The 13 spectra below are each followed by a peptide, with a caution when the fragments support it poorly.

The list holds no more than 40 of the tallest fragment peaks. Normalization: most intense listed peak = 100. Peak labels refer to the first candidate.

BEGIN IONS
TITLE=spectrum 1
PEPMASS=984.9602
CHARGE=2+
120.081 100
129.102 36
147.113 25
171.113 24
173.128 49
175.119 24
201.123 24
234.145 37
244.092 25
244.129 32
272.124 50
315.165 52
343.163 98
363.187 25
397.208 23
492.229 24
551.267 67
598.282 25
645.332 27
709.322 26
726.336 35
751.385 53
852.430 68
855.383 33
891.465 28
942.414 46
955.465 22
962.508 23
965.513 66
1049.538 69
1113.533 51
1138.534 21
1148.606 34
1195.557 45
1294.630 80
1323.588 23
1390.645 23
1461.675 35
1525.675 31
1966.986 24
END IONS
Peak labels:
129.102: a2
147.113: y1
244.092: internal GDA
244.129: a3
272.124: b3
315.165: a4
343.163: b4
363.187: y3
492.229: y4
1323.588: y11
1390.645: y12-64
1461.675: y13-64
1525.675: y13
Best candidate: VGDAVAMDEVVM[Oxidation]EIETDK selected as M+2 - likely / VGDAVAM[Oxidation]DEVVMEIETDK selected as M+2 - unlikely

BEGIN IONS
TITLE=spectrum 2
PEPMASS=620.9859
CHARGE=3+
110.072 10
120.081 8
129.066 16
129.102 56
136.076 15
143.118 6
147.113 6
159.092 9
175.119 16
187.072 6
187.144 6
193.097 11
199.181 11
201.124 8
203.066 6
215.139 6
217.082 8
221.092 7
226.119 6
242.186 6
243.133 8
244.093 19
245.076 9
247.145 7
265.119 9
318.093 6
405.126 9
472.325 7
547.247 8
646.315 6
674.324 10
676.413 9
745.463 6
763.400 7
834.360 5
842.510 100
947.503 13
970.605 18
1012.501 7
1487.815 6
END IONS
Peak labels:
129.066: b2
175.119: y1
244.093: b3
318.093: internal DSD
405.126: internal SDSD
472.325: y4
745.463: y7
842.510: y8
970.605: y9
1487.815: y14
Best candidate: AGDESDSDLKPSSVAIIR selected as M+1 - probable
PTMs: none | Theoretical neutral mass: 1858.9272 Da | Bond coverage: 8 of 17 | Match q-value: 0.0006 | Protein match: SFRICE_002204 (LOC118267310, A0A2H1X2V5) | Protein's organism: Spodoptera frugiperda

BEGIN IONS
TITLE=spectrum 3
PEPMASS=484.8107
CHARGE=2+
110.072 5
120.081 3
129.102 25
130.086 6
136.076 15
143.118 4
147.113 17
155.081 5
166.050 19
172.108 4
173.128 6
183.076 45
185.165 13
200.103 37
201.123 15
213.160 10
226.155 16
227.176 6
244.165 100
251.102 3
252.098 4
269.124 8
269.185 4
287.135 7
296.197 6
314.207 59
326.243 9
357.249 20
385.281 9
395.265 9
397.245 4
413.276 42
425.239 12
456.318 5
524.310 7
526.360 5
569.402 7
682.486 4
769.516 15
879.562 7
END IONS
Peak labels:
129.102: y1-18
130.086: y1-17
147.113: y1
172.108: a2
173.128: internal SL-28
183.076: b2-17
185.165: internal LV-28
200.103: b2
201.123: internal SL
213.160: internal LV
226.155: y2-18
227.176: internal LL
244.165: y2
269.124: b3-18
287.135: b3
296.197: internal SLL-18
314.207: internal SLL
326.243: internal LLV
357.249: y3
413.276: internal SLLV
456.318: y4
569.402: y5
682.486: y6
769.516: y7
879.562: y8-18
Best candidate: AQSLLVIPK - confident
PTMs: none | Theoretical neutral mass: 967.6066 Da | Bond coverage: 7 of 8 | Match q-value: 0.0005

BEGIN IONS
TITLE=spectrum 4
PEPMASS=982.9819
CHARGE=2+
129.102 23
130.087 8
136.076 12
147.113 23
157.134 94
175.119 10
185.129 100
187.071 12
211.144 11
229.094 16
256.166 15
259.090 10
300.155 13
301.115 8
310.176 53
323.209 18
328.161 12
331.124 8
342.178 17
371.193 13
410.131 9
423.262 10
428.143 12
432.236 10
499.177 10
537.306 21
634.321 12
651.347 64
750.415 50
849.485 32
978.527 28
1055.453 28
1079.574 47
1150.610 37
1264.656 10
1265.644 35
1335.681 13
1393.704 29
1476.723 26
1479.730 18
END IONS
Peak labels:
129.102: y1-18
130.087: y1-17
136.076: imm(Y)
147.113: y1
157.134: a2
185.129: b2
187.071: internal AD
229.094: internal NN
256.166: b3
300.155: internal LAD
310.176: y2
328.161: internal VNN
331.124: internal N[Deamidated]SGA
342.178: internal NNI
371.193: b4
423.262: y3
537.306: y4
634.321: y5-17
651.347: y5
750.415: y6
849.485: y7
978.527: y8
1079.574: y9
1150.610: y10
1264.656: y11
1335.681: y12
Best candidate: ALADN[Deamidated]SGANATEVVNNIYK - likely / ALADNSGAN[Deamidated]ATEVVNNIYK - unlikely
Protein match: T-complex protein 1 subunit theta (LOC118276309, A0A2H1VHH7) | Protein's organism: Spodoptera frugiperda

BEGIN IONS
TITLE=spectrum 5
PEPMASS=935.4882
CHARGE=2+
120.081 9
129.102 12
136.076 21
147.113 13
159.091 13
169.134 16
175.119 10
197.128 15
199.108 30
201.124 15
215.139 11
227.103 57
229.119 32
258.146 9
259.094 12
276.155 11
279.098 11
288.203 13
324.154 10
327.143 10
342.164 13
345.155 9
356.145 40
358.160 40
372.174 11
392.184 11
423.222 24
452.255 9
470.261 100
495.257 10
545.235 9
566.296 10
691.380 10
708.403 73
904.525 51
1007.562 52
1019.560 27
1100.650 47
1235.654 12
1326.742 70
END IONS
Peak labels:
129.102: y1-18
136.076: imm(Y)
147.113: y1
201.124: a2
229.119: b2
258.146: y2-18
276.155: y2
324.154: internal PPE
358.160: b3
372.174: internal EEL
392.184: internal LYD
423.222: internal VPPE
452.255: y4-18
470.261: y4
Best candidate: VEELYDIPVGSPVPPEK selected as M+2 - possible

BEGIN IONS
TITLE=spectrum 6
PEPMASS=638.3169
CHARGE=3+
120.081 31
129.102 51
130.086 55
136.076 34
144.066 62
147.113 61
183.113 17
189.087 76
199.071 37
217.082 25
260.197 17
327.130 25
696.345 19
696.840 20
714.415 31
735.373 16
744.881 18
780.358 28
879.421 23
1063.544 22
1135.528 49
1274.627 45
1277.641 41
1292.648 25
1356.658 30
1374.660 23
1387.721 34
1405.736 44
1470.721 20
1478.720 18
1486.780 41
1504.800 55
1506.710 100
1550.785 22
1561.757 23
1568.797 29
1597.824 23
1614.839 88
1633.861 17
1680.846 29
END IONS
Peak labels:
129.102: y1-18
130.086: y1-17
147.113: y1
189.087: a2
199.071: b2-18
217.082: b2
260.197: y2
327.130: b3-18
714.415: y7-64
735.373: y13^2
1135.528: b10
1292.648: y12-64
1356.658: y12
1374.660: b13-18
1405.736: y13-64
1478.720: a14
1504.800: y14-64
1506.710: b14
1550.785: y14-18
1568.797: y14
Best candidate: DTQVINVVLDGLSNM[Oxidation]LK with a calcium ion in place of two protons (+37.947 Da); the site is not settled - probable

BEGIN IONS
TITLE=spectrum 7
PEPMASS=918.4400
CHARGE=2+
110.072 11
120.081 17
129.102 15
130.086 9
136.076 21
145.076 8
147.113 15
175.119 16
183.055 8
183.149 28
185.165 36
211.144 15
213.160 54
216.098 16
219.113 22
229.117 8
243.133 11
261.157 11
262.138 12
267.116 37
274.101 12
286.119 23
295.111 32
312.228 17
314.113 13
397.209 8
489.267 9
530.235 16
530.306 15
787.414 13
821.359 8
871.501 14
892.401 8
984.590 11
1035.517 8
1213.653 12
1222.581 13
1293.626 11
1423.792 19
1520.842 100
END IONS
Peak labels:
120.081: imm(F)
129.102: y1-18
130.086: y1-17
136.076: imm(Y)
147.113: y1
261.157: y2
267.116: a2
295.111: b2
489.267: y4
1035.517: y9
Best candidate: YMIEYVEFGNVEVNK selected as M+2 - likely

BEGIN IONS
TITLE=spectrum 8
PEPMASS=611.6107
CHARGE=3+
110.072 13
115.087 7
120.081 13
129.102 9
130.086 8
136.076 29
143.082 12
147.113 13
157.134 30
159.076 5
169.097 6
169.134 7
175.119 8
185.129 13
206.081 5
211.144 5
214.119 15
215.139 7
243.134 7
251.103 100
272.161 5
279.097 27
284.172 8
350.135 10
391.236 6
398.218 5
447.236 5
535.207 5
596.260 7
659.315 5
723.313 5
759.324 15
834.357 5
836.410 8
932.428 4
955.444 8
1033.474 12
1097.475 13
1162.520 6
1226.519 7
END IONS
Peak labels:
110.072: imm(H)
115.087: internal AA-28
129.102: y1-18
130.086: y1-17
136.076: imm(Y)
143.082: internal AA
147.113: y1
157.134: internal AL-28
185.129: internal AL
214.119: internal AAA
215.139: internal LE-28
243.134: internal LE
251.103: a2
279.097: b2
284.172: y2
350.135: b3
447.236: y3
659.315: y5-64
723.313: y5
932.428: y7-64
1033.474: y8-64
1097.475: y8
1162.520: y9-64
1226.519: y9
Best candidate: DYAAALETC[Carbamidomethyl]LM[Oxidation]EYHK selected as M+2 - confident
PTMs: carbamidomethylation on C9 and oxidation on M11 | Theoretical neutral mass: 1829.7964 Da | Bond coverage: 8 of 14 | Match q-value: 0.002

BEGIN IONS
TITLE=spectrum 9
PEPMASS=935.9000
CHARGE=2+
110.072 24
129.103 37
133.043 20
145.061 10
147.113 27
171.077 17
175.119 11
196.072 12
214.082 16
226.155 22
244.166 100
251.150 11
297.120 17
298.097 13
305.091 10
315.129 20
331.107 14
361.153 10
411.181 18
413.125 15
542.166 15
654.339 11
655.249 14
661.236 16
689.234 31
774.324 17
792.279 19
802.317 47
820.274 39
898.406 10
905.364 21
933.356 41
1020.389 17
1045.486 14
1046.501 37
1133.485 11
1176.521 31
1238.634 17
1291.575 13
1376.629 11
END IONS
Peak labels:
110.072: imm(H)
129.103: y1-18
133.043: imm(C(cam))
145.061: b2
147.113: y1
214.082: b3-18
226.155: y2-18
244.166: y2
315.129: b4-18
361.153: internal C[Carbamidomethyl]SL
411.181: internal C[Carbamidomethyl]HI
413.125: internal DC[Carbamidomethyl]H
542.166: internal EDC[Carbamidomethyl]H
654.339: y5
898.406: y7
1045.486: y8
1176.521: y9
1376.629: y11
Best candidate: GSSTC[Carbamidomethyl]SLMFEDC[Carbamidomethyl]HIPK selected as M+2 - probable
PTMs: carbamidomethylation on C5 and carbamidomethylation on C12 | Theoretical neutral mass: 1867.7903 Da | Bond coverage: 8 of 15 | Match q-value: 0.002 | Protein match: Short-chain specific acyl-CoA dehydrogenase, mitochondrial (LOC118274443, A0A2H1V0Y7) | Protein's organism: Spodoptera frugiperda

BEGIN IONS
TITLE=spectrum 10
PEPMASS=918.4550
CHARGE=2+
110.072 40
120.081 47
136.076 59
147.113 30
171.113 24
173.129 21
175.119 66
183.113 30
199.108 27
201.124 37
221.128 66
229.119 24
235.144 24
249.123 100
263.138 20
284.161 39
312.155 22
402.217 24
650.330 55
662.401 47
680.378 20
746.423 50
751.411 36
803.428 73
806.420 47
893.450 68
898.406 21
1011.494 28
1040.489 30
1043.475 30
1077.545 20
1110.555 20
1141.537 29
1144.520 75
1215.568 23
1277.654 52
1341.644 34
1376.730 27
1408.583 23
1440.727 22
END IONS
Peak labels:
120.081: imm(F)
136.076: imm(Y)
147.113: y1
221.128: a2
249.123: b2
1043.475: y9
1144.520: y10
Best candidate: TFVETITTTYDDLGMK selected as M+1 - likely

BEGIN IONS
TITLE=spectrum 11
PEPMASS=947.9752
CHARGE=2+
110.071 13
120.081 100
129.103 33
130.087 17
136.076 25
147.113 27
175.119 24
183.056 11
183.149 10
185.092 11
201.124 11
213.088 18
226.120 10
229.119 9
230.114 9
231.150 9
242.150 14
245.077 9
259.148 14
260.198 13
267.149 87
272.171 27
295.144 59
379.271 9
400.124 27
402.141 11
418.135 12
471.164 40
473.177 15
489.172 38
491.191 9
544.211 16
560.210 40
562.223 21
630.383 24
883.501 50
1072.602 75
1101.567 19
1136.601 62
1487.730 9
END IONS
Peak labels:
120.081: imm(F)
129.103: y1-18
130.087: y1-17
147.113: y1
260.198: y2
267.149: a2
295.144: b2
630.383: y5
1487.730: y13
Best candidate: FFLDDGVDEQVLQELK - probable
PTMs: none | Theoretical neutral mass: 1893.9360 Da | Bond coverage: 5 of 15 | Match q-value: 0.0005 | Protein match: SFRICE_000254 (LOC118273839, A0A2H1W733) | Protein's organism: Spodoptera frugiperda

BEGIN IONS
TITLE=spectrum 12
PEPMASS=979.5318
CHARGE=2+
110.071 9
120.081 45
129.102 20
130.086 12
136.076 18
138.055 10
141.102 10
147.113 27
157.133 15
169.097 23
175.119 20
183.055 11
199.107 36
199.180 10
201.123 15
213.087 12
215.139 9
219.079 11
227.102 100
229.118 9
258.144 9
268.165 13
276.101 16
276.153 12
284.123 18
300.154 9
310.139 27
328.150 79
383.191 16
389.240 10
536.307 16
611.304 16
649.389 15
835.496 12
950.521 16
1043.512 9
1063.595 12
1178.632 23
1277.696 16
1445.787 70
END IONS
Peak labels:
120.081: imm(F)
129.102: y1-18
130.086: y1-17
147.113: y1
157.133: a2
258.144: y2-18
268.165: internal PAV
276.153: y2
310.139: internal PET-18
328.150: internal PET
383.191: internal PAVD
389.240: y3
536.307: y4
611.304: internal PAVDLD
649.389: y5
835.496: y7
950.521: y8
1063.595: y9
1178.632: y10
1277.696: y11
1445.787: y13
Best candidate: ALPETPAVDLDSVLFLEK selected as M+1 - confident
PTMs: none | Theoretical neutral mass: 1956.0456 Da | Bond coverage: 11 of 17 | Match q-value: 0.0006 | Protein match: H/ACA ribonucleoprotein complex non-core subunit NAF1 (LOC118272235, A0A2H1WCT7) | Protein's organism: Spodoptera frugiperda

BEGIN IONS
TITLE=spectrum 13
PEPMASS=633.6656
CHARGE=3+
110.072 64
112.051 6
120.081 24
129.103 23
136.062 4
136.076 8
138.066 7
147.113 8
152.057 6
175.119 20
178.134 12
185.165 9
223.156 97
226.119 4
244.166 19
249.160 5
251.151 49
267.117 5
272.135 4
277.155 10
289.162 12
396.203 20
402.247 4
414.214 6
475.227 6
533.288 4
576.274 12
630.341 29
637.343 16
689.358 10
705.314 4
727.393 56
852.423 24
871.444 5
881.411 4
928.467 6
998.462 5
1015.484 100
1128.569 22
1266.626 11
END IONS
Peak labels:
175.119: y1
185.165: a2
402.247: y4
533.288: y5
630.341: y6
727.393: y7
871.444: y9
928.467: y10
Best candidate: LVKPTTTNN[Deamidated]GGSPPMGAVR selected as M+1 - likely / LVKPTTTN[Deamidated]NGGSPPMGAVR selected as M+1 - unlikely

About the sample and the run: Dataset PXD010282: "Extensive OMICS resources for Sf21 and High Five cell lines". Species in the dataset: Spodoptera frugiperda and Trichoplusia ni. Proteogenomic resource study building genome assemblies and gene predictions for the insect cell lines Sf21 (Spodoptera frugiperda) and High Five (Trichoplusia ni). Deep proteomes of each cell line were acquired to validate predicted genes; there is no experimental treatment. Peptides were generated by digestion with trypsin. These are deconvoluted peaks, so an ion of higher charge, the precursor included, can appear at its 1+ m/z.